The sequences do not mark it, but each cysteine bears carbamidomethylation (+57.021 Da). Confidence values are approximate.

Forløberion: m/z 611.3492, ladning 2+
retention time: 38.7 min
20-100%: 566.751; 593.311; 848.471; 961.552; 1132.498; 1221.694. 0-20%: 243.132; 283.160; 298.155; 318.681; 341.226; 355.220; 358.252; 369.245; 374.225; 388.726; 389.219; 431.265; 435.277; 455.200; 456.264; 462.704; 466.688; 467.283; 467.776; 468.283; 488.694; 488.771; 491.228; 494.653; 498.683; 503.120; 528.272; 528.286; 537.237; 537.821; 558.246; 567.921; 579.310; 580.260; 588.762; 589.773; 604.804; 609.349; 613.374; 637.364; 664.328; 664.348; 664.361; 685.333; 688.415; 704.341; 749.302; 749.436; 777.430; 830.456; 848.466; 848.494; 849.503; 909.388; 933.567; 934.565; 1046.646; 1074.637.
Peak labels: 374.225 is y3; 341.226 is b3; 593.311 is b5; 664.348 is b6; 777.430 is b7; 389.219 is b7²⁺; 848.471 is b8; 961.552 is b9; 1074.637 is b10; 537.821 is b10²⁺; 243.132 is y2-H2O; 488.771 is y9-H2O²⁺; 830.456 is b8-H2O; 749.436 is a7; 1046.646 is a10; 1221.694 is prec; 369.245 is int. ALAL
Assignment: ARLDHALALLE, 99%
Error: -3.2 ppm
Share of listed intensity explained: 59%
Bonds covered: 7 of 10
Source protein: TetR-family transcriptional regulator (CCNA_02691, A0A0H3CAH4)
Protein positions: 210-220
Protein's organism: Caulobacter vibrioides
Stretches of unproven order: A1-L3, D4-H5

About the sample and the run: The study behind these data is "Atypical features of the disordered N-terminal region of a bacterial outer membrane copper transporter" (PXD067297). Species: Caulobacter vibrioides NA1000. Sample conditions: strain: NA1000; medium: PYE. Protein digestion was performed with trypsin. Which instrument? timsTOF Pro.